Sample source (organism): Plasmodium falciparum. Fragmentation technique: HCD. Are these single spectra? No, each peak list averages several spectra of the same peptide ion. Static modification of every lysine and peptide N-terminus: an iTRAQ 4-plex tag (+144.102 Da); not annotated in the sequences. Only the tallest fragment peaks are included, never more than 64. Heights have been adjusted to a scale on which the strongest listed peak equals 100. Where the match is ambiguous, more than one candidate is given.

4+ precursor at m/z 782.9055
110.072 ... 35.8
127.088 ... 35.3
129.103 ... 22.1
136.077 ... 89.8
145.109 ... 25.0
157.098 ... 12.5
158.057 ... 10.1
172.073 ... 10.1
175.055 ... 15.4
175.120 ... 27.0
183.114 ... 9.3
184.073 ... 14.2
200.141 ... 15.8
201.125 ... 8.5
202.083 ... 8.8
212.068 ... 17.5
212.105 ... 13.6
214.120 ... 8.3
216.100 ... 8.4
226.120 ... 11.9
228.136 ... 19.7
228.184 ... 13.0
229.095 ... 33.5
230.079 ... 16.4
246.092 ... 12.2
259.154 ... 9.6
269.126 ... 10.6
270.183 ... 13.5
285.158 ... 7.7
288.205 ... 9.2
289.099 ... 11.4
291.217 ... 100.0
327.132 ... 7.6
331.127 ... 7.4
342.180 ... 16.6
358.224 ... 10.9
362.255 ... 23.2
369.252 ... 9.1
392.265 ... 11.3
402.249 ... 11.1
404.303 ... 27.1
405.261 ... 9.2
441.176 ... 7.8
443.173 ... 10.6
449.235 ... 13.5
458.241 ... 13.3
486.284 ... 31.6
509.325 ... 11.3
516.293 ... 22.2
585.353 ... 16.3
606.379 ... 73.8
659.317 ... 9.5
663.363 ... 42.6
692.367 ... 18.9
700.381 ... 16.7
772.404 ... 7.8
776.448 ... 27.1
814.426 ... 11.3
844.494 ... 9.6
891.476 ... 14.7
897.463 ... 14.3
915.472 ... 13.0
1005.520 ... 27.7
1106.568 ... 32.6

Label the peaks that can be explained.
- 291.22: y1
- 362.26: y2
- 509.33: y3
- 606.38: y4
- 844.49: y6
- 692.37: y11++
- 772.40: y19+++
- 259.15: b1
- 358.22: b2
- 486.28: b3
- 585.35: b4
- 700.38: b5
- 814.43: b6
- 915.47: b7
- 897.46: b7-H2O
- 327.13: internal PND
- 331.13: internal DNT
- 342.18: internal NNL
- 441.18: internal NPND
- 110.07: imm(H)
- 136.08: imm(Y)
- 145.11: cleaved tag

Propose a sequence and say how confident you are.
NVQVDNTYVNNLINPNDNVTHPFAK
Match probability: 99%